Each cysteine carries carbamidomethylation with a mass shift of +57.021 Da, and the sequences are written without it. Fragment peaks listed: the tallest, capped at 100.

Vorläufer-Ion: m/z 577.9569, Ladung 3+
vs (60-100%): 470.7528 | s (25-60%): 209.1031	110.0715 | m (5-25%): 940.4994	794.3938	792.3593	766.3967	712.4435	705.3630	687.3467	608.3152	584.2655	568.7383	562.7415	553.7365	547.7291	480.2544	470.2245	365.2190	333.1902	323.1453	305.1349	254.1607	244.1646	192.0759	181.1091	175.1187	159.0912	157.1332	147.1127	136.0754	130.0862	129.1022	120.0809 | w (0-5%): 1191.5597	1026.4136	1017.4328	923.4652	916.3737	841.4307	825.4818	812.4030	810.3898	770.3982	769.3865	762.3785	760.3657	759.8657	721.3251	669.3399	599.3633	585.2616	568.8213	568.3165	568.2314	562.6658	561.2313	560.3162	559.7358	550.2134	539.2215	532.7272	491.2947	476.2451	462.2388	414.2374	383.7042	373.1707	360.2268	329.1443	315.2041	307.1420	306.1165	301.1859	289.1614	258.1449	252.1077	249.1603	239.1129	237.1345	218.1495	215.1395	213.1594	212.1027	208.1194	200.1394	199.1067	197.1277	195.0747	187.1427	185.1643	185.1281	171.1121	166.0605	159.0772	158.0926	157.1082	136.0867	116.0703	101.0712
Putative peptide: AHNPTGVDPRPEQWK, probable, 90%
PTMs: none | Theoretical neutral mass: 1730.8489 Da | Backbone bonds with an ion: 6 of 14 | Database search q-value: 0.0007 | Protein match: Aspartate aminotransferase, mitochondrial (GOT2, P00505) | Location: 213-227 | Taxon: Homo sapiens | Cleavage: one end was not made by the enzyme | Order not fixed by the main ion series: A1-H2, P4-D8, P9-R10, P11-Q13
Fragment ions: 147.11: y1 +K, 333.19: y2 +W, 687.35: y5 +PEQ, 940.50: y7 +PR, 470.75: y7²⁺, 705.36: y12²⁺, 762.38: y13²⁺ +N, 209.10: b2 +AH, 323.15: b3 +N, 792.36: b8, 129.10: y1-H2O, 130.09: y1-NH3, 669.34: y5-H2O, 923.47: y7-NH3, 462.24: y7-NH3²⁺, 305.13: b3-H2O, 306.12: b3-NH3, 181.11: a2, 159.08: TG internal, 171.11: PT-CO internal, 199.11: PT internal, 212.10: NP internal, 252.11: HN internal, 254.16: PR internal, 258.14: TGV internal, 373.17: TGVD internal, 470.22: PTGVD internal, 480.25: PRPE internal, 608.32: PRPEQ internal, 794.39: PRPEQW internal, 101.07: immonium Q, 110.07: immonium H, 159.09: immonium W

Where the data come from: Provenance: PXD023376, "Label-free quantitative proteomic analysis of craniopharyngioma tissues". The sample analysed here came from Homo sapiens. Frozen tumor tissue digested with trypsin; label-free nanoLC-MS/MS on Ultimate 3000 RSLC with EASY-Spray C18 50 cm column coupled to Q Exactive Plus, data-dependent top-15 HCD acquisition. The sample: material: tumor tissue; clinical group: adamantinomatous craniopharyngioma. The sample was digested using trypsin. Instrument: Q Exactive Plus (fragmentation by HCD).